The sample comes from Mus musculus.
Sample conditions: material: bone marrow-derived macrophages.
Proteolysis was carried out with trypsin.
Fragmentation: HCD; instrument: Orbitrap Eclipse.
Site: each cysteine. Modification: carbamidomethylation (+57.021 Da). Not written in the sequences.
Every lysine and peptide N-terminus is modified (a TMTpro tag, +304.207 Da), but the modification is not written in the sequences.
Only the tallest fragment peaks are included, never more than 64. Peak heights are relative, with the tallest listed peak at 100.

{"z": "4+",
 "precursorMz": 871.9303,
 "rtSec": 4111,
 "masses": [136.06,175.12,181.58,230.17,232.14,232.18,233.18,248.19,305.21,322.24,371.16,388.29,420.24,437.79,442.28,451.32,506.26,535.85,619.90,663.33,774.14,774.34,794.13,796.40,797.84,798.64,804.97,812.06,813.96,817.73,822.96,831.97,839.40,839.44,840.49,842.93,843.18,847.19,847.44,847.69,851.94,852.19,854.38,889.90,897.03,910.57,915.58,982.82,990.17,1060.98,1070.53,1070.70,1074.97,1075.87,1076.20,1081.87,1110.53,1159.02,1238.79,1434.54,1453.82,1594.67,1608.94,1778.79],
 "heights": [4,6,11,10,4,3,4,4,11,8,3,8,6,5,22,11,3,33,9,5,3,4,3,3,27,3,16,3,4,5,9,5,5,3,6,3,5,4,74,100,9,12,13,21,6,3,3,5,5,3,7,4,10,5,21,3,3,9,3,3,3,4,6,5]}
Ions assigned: 175.12 (y1 +R); 232.14 (y2 +G); 442.28 (y4 +PL); 437.79 (y5++ +K); 1070.70 (y7 +PV); 535.85 (y7++); 420.24 (b1 +D); 663.33 (b3 +NE); 1594.67 (b10); 797.84 (b10++); 854.38 (b11++ +L); 1778.79 (b12 +A); 889.90 (b12++); 1074.97 (b16++); 1238.79 (y9-H3PO4); 619.90 (y9-H3PO4++); 1608.94 (y13-H3PO4); 804.97 (y13-H3PO4++); 840.49 (y14-H3PO4++); 897.03 (y15-H3PO4++); 1159.02 (b18-H3PO4++); 847.44 (precursor-H3PO4++++); 371.16 (internal-PSGE); 305.21 (whole tag); 847.69 (precursor-H3PO4++++ iso1)
Rank 1: DNEEREQNCDLAPSGEVS(ph)PVKPLGR (probable, 90%)
Modified residues: phosphorylation on S18 | Chemical formula: C130[13C]14H237N38[15N]4O53PS | Calculated monoisotopic mass: 3483.6951 Da | Explained intensity: 66% | Protein match: Microprocessor complex subunit DGCR8 (Dgcr8, Q9EQM6) | Location: 360-384 | Protein's organism: Mus musculus | Observed mass: 3483.692 Da | Residues the ladder does not order: N2-E3, E4-D10, P13-E16, V17-S18, P19-V20, P22-L23